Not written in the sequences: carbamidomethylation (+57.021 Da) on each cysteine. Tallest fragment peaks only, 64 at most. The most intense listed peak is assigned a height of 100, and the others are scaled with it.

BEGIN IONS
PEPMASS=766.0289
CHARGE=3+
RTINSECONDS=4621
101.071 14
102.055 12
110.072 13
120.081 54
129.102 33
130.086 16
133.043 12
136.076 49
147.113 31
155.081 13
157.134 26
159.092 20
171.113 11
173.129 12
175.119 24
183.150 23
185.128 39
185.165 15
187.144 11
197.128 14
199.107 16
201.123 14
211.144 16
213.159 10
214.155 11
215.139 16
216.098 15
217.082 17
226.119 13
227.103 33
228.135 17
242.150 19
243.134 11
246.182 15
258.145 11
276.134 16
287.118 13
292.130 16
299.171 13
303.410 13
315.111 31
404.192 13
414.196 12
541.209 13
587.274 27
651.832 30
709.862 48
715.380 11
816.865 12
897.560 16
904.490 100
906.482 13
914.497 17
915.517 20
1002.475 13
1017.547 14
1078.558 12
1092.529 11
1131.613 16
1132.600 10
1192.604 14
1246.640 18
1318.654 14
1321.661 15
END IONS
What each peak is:
mz,ion
587.274,y5
715.380,y6 +K
1092.529,y9 +TFE
816.865,y14++
242.150,b3 +GAI
299.171,b4 +G
216.098,y2-H2O
217.082,y2-NH3
414.196,y7-NH3++
101.071,a2
214.155,a3
102.055,Imm-E
120.081,Imm-F
133.043,Imm-C(cam)
Ranking: {"GAIGFAFPGCPETFEKPQQQS": "probable, 90%"}
Modified residues: only the fixed ones
Calculated monoisotopic mass: 2295.0630 Da
Precursor error: +0.8 ppm
Explained intensity: 19%
Bonds covered: 6 of 20
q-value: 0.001
Stretches of unproven order: G1-I3, F5-F7, P8-E12, T13-E15, P17-S21

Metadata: Digestion protease: trypsin. Fragmented using HCD.